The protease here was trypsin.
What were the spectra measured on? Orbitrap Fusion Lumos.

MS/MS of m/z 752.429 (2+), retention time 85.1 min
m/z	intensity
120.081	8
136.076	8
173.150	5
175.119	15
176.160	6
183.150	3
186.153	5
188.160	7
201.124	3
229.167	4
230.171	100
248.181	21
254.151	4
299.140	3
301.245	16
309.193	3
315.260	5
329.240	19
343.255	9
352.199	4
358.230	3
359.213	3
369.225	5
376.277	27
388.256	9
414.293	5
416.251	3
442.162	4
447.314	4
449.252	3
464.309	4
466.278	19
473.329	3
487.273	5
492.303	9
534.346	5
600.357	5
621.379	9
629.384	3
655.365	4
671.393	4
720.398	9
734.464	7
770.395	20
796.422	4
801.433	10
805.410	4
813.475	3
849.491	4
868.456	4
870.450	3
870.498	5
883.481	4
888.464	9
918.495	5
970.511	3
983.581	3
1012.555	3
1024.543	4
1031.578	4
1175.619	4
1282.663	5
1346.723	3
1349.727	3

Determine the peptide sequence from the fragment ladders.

The neutral mass calculated from the precursor m/z 752.429 and charge 2+ is 1502.843 Da.

y ladder as read from the C-terminus, with water plus a proton (19.018) as the base:
y1 376.277: +357.259 = K(+229.16)
y2 447.314: +71.037 = A
y3 534.346: +87.032 = S
y4 621.379: +87.033 = S
y5 734.464: +113.085 = L/I
y6 849.491: +115.027 = D
y7 1012.555: +163.064 = Y
y8 1175.619: +163.064 = Y
Step from the final y ion to the whole peptide (MH+): 328.23 = V with the terminal +229.16

b ladder (N-terminus first), start = proton (1.007):
b1 329.240: +328.233 = V with the terminal +229.16
b2 492.303: +163.063 = Y
b3 655.365: +163.062 = Y
b4 770.395: +115.030 = D
b5 883.481: +113.086 = L/I
b6 970.511: +87.030 = S
From the final b ion to the full peptide (MH+, water subtracted): 515.33 = residues not identified by this step

The match is the peptide [TMT6plex]-VYYDISSAK[TMT6plex]. Its calculated mass is 1502.839 Da. The mass differences alone cannot distinguish L from I.

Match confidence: 99%
Fragment assignments:
m/z 136.08: imm. Y
m/z 230.17: tag ion
m/z 301.25: a1
m/z 329.24: b1
m/z 376.28: y1
m/z 442.16: int YYD
m/z 447.31: y2
m/z 464.31: a2
m/z 492.30: b2
m/z 534.35: y3
m/z 621.38: y4
m/z 655.37: b3
m/z 734.46: y5
m/z 770.40: b4
m/z 849.49: y6
m/z 883.48: b5
m/z 970.51: b6
m/z 1012.56: y7
m/z 1175.62: y8